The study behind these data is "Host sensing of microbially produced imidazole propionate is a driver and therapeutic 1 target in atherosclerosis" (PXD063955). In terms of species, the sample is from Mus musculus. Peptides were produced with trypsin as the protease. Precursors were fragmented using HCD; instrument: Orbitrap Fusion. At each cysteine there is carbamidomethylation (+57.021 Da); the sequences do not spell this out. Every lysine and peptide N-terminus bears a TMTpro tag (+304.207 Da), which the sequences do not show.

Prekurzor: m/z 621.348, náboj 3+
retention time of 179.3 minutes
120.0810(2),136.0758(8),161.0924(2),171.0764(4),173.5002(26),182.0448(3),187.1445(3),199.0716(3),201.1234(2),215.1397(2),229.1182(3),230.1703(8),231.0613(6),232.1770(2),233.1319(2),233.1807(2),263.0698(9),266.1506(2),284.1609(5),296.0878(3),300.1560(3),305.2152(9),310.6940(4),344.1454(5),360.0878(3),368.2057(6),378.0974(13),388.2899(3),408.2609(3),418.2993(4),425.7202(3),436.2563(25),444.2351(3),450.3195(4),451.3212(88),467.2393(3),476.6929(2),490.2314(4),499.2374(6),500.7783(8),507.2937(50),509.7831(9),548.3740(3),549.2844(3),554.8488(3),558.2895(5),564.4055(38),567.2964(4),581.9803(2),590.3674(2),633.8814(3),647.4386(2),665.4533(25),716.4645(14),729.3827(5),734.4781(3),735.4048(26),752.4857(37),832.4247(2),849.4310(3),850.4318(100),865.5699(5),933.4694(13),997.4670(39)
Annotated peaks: 187.1445 (internal TL-CO) | 201.1234 (internal IS) | 215.1397 (internal TL) | 229.1182 (internal LD) | 231.0613 (internal DD) | 263.0698 (internal DM(ox)) | 300.1560 (internal ALD) | 305.2152 (tag ion) | 344.1454 (internal LDD) | 378.0974 (internal DDM(ox)) | 408.2609 (a1) | 436.2563 (b1) | 451.3212 (y1) | 507.2937 (b2) | 564.4055 (y2) | 647.4386 (y3-H2O) | 665.4533 (y3) | 734.4781 (y4-H2O) | 735.4048 (b4) | 752.4857 (y4) | 832.4247 (b5-H2O) | 850.4318 (b5) | 865.5699 (y5) | 933.4694 (b6-CH4SO) | 997.4670 (b6)
Top candidate: MALDDM(ox)ISTLK
ID confidence: 99%
Modified residues: oxidation on M6 | Cleavages seen: 9 of 10 | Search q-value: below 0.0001 | Source protein: T-complex protein 1 subunit gamma (Cct3, P80318) | Residues the ladder does not order: L3-D4